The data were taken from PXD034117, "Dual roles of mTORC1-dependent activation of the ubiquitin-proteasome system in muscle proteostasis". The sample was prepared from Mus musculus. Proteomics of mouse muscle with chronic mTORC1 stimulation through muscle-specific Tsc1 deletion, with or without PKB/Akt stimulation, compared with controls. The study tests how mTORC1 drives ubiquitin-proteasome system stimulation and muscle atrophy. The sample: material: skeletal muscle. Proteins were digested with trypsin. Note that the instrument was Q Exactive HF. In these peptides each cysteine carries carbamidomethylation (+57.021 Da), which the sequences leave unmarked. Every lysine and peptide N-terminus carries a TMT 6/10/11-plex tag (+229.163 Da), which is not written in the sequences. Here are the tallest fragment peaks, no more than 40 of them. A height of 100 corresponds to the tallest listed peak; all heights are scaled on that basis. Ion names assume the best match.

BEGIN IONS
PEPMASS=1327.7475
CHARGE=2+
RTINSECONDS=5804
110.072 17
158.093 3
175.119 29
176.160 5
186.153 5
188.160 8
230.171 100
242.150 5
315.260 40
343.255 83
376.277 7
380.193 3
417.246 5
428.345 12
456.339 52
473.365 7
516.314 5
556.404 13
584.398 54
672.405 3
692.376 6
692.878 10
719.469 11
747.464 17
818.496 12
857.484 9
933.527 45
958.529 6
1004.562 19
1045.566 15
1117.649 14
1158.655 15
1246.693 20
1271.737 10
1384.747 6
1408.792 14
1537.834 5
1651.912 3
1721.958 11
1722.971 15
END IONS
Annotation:
110.072,immonium H
158.093,y1-NH3
175.119,y1
230.171,cleaved tag
242.150,internal-LQ
315.260,a1
343.255,b1
380.193,internal-LEH
417.246,y3
428.345,a2
456.339,b2
516.314,y4
556.404,a3
584.398,b3
672.405,y6
719.469,a4
747.464,b4
818.496,b5
857.484,y8
933.527,b6
958.529,y9
1004.562,b7
1045.566,y10
1117.649,b8
1158.655,y11
1246.693,b9
1271.737,y12
1408.792,y13
1537.834,y14
1721.958,y16
1722.971,y16 iso1
Peptide: LLQYADALEHLLSTGQGVVLER (prob. 99%)
Mods: only the fixed ones
Monoisotopic mass: 2653.4642 Da
Mass error: +6.1 ppm
Bonds covered: 18 of 21
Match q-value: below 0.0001
Protein: NADH dehydrogenase [ubiquinone] 1 alpha subcomplex subunit 10, mitochondrial (Ndufa10, Q99LC3)
Location: 140-161
Order taken from the database: G15-Q16, G17-V18, L20-E21